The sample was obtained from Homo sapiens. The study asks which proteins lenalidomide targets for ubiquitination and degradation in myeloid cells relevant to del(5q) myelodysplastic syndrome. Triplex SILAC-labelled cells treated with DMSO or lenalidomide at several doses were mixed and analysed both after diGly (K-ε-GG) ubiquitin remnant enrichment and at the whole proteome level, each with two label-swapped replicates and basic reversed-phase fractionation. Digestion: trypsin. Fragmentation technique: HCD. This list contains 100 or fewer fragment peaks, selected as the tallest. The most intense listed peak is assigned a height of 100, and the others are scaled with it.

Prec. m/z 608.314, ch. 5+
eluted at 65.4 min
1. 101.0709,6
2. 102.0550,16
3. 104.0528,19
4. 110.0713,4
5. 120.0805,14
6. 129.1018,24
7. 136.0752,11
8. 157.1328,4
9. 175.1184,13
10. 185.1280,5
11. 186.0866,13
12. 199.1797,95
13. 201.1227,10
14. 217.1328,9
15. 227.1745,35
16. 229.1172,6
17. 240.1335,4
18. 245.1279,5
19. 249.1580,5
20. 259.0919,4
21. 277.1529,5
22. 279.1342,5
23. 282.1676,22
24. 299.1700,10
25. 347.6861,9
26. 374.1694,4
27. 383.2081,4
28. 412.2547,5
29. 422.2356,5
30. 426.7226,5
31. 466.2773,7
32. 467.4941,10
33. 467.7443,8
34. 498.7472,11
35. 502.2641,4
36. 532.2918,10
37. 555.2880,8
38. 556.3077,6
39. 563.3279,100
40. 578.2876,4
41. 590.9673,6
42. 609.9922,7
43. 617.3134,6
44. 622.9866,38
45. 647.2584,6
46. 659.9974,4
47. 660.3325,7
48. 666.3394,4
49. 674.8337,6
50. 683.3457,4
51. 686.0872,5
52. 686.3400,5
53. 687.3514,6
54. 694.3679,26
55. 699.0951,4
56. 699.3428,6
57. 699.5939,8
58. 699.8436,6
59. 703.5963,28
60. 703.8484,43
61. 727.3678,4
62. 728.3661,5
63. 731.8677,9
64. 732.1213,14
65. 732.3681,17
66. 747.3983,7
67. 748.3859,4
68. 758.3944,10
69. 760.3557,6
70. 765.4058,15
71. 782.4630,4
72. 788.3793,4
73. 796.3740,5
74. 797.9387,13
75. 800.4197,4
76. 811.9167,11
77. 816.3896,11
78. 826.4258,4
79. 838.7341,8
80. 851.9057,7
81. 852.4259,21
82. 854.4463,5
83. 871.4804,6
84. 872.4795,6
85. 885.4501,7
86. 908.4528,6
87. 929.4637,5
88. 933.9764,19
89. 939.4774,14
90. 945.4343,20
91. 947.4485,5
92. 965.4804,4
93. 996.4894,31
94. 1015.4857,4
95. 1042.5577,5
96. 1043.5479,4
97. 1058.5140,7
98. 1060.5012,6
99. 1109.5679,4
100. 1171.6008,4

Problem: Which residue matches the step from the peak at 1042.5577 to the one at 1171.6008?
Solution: The step is 129.0431; glutamate (E) has residue mass 129.0426 and matches it.

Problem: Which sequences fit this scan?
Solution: LLANLKEMEEPFEKQQIGSSAMPYKR, 0.99

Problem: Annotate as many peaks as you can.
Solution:
m/z 175.1184: y1 +R
m/z 466.2773: y3 +YK
m/z 563.3279: y4 +P
m/z 282.1676: y4(2+)
m/z 694.3679: y5 +M
m/z 347.6861: y5(2+)
m/z 765.4058: y6 +A
m/z 383.2081: y6(2+)
m/z 852.4259: y7 +S
m/z 426.7226: y7(2+)
m/z 939.4774: y8 +S
m/z 996.4894: y9 +G
m/z 498.7472: y9(2+)
m/z 1109.5679: y10 +I
m/z 555.2880: y10(2+)
m/z 683.3457: y12(2+) +QQ
m/z 747.3983: y13(2+) +K
m/z 811.9167: y14(2+) +E
m/z 885.4501: y15(2+) +F
m/z 933.9764: y16(2+) +P
m/z 622.9866: y16(3+)
m/z 227.1745: b2 +LL
m/z 412.2547: b4 +AN
m/z 1042.5577: b9
m/z 1171.6008: b10 +E
m/z 758.3944: b20(3+)
m/z 748.3859: y6-NH3
m/z 674.8337: y12-NH3(2+)
m/z 699.8436: b12-NH3(2+)
m/z 199.1797: a2
m/z 157.1328: int(LA-CO)
m/z 185.1280: int(LA)
m/z 186.0866: int(AN)
m/z 217.1328: int(PF-CO)
m/z 245.1279: int(PF)
m/z 259.0919: int(EE)
m/z 299.1700: int(LAN)
m/z 374.1694: int(EPF)
m/z 502.2641: int(LKEM)
m/z 101.0709: Q immonium
m/z 102.0550: E immonium
m/z 104.0528: M immonium
m/z 120.0805: F immonium
m/z 136.0752: Y immonium